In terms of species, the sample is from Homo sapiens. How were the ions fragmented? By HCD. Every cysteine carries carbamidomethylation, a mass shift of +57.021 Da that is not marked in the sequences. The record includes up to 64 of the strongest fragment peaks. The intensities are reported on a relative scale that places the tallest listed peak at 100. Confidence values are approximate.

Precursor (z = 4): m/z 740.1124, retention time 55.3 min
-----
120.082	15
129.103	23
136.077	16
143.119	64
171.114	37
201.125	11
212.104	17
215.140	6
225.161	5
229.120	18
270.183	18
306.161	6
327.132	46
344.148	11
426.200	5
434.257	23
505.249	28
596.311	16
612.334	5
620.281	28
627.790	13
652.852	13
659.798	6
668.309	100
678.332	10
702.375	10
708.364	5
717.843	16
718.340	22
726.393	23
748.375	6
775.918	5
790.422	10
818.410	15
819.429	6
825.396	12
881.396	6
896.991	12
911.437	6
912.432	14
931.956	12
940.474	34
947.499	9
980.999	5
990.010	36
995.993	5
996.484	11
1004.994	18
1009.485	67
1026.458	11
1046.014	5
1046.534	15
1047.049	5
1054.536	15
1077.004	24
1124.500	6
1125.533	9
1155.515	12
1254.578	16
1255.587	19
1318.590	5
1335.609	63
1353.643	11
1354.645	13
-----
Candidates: {"GIVEDYKPPFYDVVPNDPSFEDMRK": "90%"}
Share of listed intensity explained: 59%
Bond coverage: 10 of 24
Protein: Activin receptor type-1 (ACVR1, Q04771)
Observed mass: 2956.420 Da
Fragment assignments:
ion	m/z
y3	434.257
y5	678.332
y6	825.396
y7	912.432
y8	1009.485
y8(2+)	505.249
y11	1335.609
y11(2+)	668.309
y12(2+)	717.843
y18(2+)	1077.004
y18(3+)	718.340
b2	171.114
b3	270.183
y1-H2O	129.103
y11-NH3	1318.590
y11-NH3(2+)	659.798
a2	143.119
internal VE-CO	201.125
internal PN	212.104
internal VE	229.120
internal PND	327.132
internal VED	344.148
internal VPND	426.200
immonium F	120.082
immonium Y	136.077